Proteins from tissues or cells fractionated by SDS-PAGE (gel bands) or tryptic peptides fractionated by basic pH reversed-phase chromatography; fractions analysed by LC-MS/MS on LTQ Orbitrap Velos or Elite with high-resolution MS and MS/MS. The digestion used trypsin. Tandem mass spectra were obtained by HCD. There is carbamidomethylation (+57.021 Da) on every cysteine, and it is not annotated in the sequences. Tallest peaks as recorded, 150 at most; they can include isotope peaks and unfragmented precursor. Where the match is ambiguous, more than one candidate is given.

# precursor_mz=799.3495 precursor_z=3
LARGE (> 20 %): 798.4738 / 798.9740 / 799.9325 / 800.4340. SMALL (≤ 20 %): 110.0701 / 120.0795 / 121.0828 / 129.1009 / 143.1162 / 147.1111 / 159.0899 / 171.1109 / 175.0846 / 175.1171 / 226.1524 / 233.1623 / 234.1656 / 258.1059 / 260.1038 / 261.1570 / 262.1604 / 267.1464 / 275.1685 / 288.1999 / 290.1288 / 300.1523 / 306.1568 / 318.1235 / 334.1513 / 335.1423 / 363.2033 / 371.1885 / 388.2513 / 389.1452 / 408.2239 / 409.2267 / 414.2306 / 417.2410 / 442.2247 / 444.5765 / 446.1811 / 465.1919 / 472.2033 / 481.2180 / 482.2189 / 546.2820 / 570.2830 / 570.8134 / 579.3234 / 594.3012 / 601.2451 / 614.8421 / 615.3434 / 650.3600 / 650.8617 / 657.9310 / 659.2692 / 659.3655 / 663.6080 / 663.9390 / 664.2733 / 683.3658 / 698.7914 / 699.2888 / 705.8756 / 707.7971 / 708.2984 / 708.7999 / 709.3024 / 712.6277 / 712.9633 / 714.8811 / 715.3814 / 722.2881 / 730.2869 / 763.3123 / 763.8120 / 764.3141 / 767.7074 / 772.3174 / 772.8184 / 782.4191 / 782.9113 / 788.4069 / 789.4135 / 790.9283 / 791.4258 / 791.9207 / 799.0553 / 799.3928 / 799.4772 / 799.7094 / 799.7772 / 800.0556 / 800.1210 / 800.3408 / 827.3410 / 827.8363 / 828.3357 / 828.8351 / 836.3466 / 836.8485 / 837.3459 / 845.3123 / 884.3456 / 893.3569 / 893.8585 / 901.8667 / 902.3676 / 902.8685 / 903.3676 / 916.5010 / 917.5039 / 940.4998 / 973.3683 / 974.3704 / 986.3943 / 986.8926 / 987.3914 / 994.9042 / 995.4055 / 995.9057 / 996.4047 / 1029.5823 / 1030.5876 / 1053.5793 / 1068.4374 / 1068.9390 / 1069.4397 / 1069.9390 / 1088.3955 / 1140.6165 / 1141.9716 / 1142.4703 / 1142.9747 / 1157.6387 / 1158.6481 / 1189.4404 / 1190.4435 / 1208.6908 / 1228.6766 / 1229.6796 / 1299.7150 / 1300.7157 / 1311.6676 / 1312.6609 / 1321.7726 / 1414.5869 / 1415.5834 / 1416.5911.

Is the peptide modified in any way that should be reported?
No modifications to list.

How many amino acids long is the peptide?
18 residues long.

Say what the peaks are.
y(1)+ 175.1171
y(2)+ 335.1423
y(3)+ 472.2033
y(4)+ 601.2451
y(5)+ 730.2869
y(6)+ 845.3123
y(7)+ 973.3683
y(8)+ 1088.3955
y(9)+ 1189.4404
y(10)++ 659.2692
y(11)+ 1414.5869
y(11)++ 707.7971
y(12)++ 772.3174
y(13)++ 836.3466
y(14)++ 901.8667
y(15)++ 994.9042
y(15)+++ 663.6080
y(16)++ 1068.4374
y(16)+++ 712.6277
y(17)++ 1141.9716
b(2)+ 261.1570
b(3)+ 408.2239
b(4)+ 594.3012
y(2)-NH3+ 318.1235
y(11)-H2O++ 698.7914
y(11)-NH3++ 699.2888
y(12)-H2O++ 763.3123
y(13)-H2O++ 827.3410
y(13)-NH3++ 827.8363
y(14)-NH3++ 893.3569
y(15)-NH3++ 986.3943
a(2)+ 233.1623
int. PK 226.1524
int. QE 258.1059
int. MQ 260.1038
int. FW-CO 306.1568
int. FW 334.1513
int. MQE 389.1452
int. WMQ 446.1811
int. FWM 465.1919
int. FFW 481.2180
imm H 110.0701
imm F 120.0795
imm W 159.0899
imm F isotope 121.0828
a(2)+ isotope 234.1656
b(2)+ isotope 262.1604
b(3)+ isotope 409.2267
y(15)+++ isotope 663.9390
y(15)+++ 2nd isotope 664.2733
y(11)++ isotope 708.2984
y(11)++ 2nd isotope 708.7999
y(11)++ 3rd isotope 709.3024
y(16)+++ isotope 712.9633
y(12)-H2O++ isotope 763.8120
y(12)-H2O++ 2nd isotope 764.3141
y(12)++ isotope 772.8184
y(13)-NH3++ isotope 828.3357
y(13)-NH3++ 2nd isotope 828.8351
y(13)++ isotope 836.8485
y(13)++ 2nd isotope 837.3459
y(14)-NH3++ isotope 893.8585
y(14)++ isotope 902.3676
y(14)++ 2nd isotope 902.8685
y(14)++ 3rd isotope 903.3676
y(7)+ isotope 974.3704
y(15)-NH3++ isotope 986.8926
y(15)-NH3++ 2nd isotope 987.3914
y(15)++ isotope 995.4055
y(15)++ 2nd isotope 995.9057
y(15)++ 3rd isotope 996.4047
y(16)++ isotope 1068.9390
y(16)++ 2nd isotope 1069.4397
y(16)++ 3rd isotope 1069.9390
y(17)++ isotope 1142.4703
y(17)++ 2nd isotope 1142.9747
y(9)+ isotope 1190.4435
y(11)+ isotope 1415.5834
y(11)+ 2nd isotope 1416.5911

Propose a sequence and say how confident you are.
LFFWMQEPKTDQDEEHCR
Est. probability: 0.90
Probable co-eluting peptide: GLEAAQIKELEELR [z=2] - b(2)+ 171.1109, y(2)+ 288.1999, b(3)+ 300.1523, b(4)+ 371.1885, y(3)+ 417.2410, b(5)+ 442.2247, y(4)+ 546.2820, b(6)+ 570.2830, y(5)+ 659.3655, b(7)+ 683.3658, y(6)+ 788.4069, y(7)+ 916.5010, b(9)+ 940.4998, y(8)+ 1029.5823, b(10)+ 1053.5793, y(9)+ 1157.6387, y(10)+ 1228.6766, y(11)+ 1299.7150, b(12)+ 1311.6676